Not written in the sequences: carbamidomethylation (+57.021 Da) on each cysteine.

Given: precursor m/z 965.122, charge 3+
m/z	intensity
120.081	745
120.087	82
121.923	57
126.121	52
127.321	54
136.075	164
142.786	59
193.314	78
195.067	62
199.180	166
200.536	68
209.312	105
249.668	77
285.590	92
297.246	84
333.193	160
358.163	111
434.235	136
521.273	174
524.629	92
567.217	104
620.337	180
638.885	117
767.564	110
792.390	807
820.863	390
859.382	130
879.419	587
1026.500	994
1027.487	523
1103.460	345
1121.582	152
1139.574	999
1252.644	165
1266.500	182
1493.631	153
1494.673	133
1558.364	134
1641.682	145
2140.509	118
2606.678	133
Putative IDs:
1. ILEDMQEEDYLNFILFSGDVSTWK selected as M+1: 90%
Mods: none
Elemental formula: C132H194N28O43S
Calculated monoisotopic mass: 2891.3575 Da
Explained intensity: 68%
Cleavages seen: 13 of 23
Protein match: Inter-alpha-trypsin inhibitor heavy chain H3 (ITIH3, Q06033)
Location: 310-333
Matched peaks:
immonium F	120.081
immonium Y	136.075
a2	199.180
y2	333.193
y3	434.235
y4	521.273
y5	620.337
y7	792.390
b7	859.382
y8	879.419
y9	1026.500
b9	1103.460
y10-H2O	1121.582
y10	1139.574
y11	1252.644
b10	1266.500
b12	1493.631

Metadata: Sample from Homo sapiens. The protein sample was treated with trypsin for digestion. The spectra were recorded with HCD fragmentation.